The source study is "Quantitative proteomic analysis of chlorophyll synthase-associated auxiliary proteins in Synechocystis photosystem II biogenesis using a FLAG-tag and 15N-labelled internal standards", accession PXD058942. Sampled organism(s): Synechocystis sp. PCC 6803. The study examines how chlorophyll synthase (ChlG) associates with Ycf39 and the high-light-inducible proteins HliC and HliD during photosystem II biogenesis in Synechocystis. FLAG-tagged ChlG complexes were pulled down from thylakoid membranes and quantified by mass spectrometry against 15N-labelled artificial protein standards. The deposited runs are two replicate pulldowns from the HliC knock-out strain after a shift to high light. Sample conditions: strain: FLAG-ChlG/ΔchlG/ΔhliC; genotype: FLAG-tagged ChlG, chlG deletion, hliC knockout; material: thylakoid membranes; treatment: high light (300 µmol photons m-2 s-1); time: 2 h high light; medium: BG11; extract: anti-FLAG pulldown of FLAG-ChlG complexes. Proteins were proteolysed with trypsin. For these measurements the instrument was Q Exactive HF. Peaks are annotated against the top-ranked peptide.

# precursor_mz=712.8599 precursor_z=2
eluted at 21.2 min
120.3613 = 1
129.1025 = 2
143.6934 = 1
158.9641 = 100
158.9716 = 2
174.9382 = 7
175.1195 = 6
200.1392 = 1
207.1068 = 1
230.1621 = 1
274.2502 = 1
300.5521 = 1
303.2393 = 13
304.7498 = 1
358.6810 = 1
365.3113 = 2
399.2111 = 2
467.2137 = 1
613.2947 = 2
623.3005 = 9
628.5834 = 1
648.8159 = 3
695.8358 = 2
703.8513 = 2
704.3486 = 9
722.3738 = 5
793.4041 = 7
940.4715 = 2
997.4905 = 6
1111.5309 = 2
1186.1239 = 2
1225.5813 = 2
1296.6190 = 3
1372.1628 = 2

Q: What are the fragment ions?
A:
ion	m/z
y1 +R	175.1195
y3 +SH	399.2111
y5 +SH	623.3005
y6 +V	722.3738
y7 +A	793.4041
y8 +F	940.4715
y9 +G	997.4905
y10 +N	1111.5309
y11 +N	1225.5813
y11^2+	613.2947
y12 +A	1296.6190
y12^2+	648.8159
b2 +KA	200.1392
p-H2O^2+	703.8513
p-NH3^2+	704.3486

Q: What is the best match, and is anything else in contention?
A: KANNGFAVSHSHR
Est. probability: 0.99

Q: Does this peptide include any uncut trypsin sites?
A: After K1; 1 in total.

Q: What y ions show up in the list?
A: y1, y3, y5, y6, y7, y8, y9, y10, y11 and y12.